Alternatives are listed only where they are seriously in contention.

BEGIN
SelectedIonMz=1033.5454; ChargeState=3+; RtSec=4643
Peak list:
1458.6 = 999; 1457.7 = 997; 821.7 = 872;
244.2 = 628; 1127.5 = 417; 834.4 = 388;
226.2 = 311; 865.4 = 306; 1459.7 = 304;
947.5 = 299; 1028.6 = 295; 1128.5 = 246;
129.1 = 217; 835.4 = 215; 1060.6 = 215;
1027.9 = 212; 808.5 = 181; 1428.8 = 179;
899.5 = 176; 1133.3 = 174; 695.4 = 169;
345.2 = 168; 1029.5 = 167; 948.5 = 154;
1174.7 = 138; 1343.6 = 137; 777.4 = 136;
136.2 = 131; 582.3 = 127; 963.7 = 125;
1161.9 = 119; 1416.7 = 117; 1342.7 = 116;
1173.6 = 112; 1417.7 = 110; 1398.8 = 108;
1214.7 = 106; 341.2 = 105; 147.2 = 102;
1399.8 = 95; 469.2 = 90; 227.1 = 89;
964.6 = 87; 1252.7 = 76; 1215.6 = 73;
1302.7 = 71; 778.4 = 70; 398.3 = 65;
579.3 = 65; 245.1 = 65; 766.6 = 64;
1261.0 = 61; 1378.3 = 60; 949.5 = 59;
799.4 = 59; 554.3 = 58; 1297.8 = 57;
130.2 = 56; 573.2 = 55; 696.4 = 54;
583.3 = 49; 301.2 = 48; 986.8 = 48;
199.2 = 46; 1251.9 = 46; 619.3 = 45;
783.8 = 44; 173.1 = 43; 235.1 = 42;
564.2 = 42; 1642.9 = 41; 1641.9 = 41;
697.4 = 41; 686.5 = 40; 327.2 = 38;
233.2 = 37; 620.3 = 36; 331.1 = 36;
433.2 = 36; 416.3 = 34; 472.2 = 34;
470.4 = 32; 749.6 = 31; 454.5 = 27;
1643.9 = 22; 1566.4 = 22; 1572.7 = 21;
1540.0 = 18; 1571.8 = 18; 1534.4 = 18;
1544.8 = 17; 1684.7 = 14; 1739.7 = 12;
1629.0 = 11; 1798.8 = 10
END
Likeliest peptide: AYLRDFVYVSQDPKDQLLLGPTYATPK
Match confidence: 0.99
Modifications: none | Precursor mass error: +0.6 ppm | Bonds covered: 21 of 26 | Measured neutral mass: 3097.614 Da | Order not fixed by the main ion series: A1-Y2, L3-D5, F6-V7, P21-T22
Fragment matches:
129.1 y1-H2O
136.2 immonium Y
147.2 y1
173.1 y3 2+
226.2 y2-H2O
235.1 b2
244.2 y2
327.2 y3-H2O
345.2 y3
398.3 y4-H2O
416.3 y4
433.2 b7 2+
564.2 b9 2+
579.3 y5
619.3 b5
777.4 y7
778.4 y7 isotope
821.7 y15 2+
834.4 y8
835.4 y8 isotope
865.4 b7
899.5 b15 2+
947.5 y9
948.5 y9 isotope
963.7 b16 2+
986.8 y18 2+
1028.6 b8
1029.5 b8 isotope
1060.6 y10
1127.5 b9
1128.5 b9 isotope
1133.3 b19 2+
1161.9 b20 2+
1173.6 y11
1214.7 b10
1215.6 b10 isotope
1342.7 b11
1398.8 y13-H2O
1399.8 y13-H2O isotope
1416.7 y13
1417.7 y13 isotope
1457.7 b12
1458.6 b12 isotope
1544.8 y14
1641.9 y15
1642.9 y15 isotope

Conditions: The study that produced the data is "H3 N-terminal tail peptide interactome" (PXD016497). Species of origin: Xenopus laevis. Conditions of this sample: material: egg extract; extract: biotinylated H3.3 N-terminal tail peptide pull-down, streptavidin beads. Enzyme used for proteolysis: trypsin. The instrument was Orbitrap Fusion, and the fragmentation method was HCD. Fragments were measured at unit resolution, so match them within 0.5 m/z.